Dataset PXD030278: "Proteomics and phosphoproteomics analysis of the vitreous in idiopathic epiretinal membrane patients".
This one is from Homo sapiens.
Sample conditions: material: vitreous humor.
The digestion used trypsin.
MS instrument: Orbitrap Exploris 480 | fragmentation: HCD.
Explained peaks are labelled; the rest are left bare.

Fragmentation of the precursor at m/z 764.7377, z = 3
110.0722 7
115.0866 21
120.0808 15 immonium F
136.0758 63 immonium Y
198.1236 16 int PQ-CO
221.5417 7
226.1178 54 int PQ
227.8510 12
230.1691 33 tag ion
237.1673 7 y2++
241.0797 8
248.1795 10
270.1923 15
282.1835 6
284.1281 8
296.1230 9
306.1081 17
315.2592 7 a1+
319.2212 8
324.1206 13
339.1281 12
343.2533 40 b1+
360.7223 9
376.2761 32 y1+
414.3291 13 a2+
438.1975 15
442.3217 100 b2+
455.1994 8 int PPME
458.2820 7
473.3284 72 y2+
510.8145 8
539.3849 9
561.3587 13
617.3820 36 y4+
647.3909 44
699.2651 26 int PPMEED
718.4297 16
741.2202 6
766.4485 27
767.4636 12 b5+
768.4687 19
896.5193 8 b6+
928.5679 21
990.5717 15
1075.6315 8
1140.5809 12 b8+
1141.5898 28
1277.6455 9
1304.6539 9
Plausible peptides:
1. (tmt)-LVPPMEEDYPQFGSPK(tmt): 99%
Mass error: -0.0 ppm
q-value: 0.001
Source protein: Alpha-2-antiplasmin (SERPINF2, P08697)
Location: 476-491